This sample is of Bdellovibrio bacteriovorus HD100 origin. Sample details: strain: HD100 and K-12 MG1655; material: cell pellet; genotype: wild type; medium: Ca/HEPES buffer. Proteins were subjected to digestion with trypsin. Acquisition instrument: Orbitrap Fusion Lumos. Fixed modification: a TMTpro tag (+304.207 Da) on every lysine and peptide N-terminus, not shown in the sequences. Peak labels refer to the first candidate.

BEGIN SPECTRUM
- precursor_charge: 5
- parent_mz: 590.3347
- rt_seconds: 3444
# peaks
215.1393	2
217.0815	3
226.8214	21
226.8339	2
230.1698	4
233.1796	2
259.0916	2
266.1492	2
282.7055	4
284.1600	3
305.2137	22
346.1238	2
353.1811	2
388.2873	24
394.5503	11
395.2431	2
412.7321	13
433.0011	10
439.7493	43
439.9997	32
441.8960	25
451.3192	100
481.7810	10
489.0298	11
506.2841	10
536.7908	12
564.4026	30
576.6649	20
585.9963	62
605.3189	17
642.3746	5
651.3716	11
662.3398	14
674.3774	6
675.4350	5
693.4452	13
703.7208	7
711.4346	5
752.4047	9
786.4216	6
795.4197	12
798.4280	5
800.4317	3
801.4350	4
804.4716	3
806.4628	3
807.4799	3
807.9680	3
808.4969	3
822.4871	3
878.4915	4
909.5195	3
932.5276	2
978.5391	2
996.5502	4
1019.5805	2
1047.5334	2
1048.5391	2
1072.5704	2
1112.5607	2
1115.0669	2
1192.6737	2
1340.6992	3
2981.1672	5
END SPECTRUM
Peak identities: internal SE (217.08), internal EE (259.09), internal PVS-H2O (266.15), y2^2+ (282.71), internal PVS (284.16), cleaved tag (305.21), internal SEE (346.12), b4^2+ (412.73), b8^3+ (441.90), y1 (451.32), b6^2+ (536.79), y2 (564.40), b9^3+ (586.00), b7^2+ (605.32), b11^3+ (651.37), b8^2+ (662.34), y3-H2O (675.44), y3 (693.45), b14^3+ (752.40), b15^3+ (795.42), y4-H2O (804.47), y4 (822.49), b9^2+ (878.49), y5 (909.52), y6-H2O (978.54), y6 (996.55), b6 (1072.57), y8 (1192.67)
Potential peptides: {"TRFDFTHNKPVSSEEIK": "99%"}
Monoisotopic mass: 2946.6385 Da
Intensity explained: 58%
Bonds covered: 11 of 16
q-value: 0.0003
Protein: Alanine--tRNA ligase (alaS, P61698)
Species: Bdellovibrio bacteriovorus
Order taken from the database: T1-D4, F5-T6, P10-V11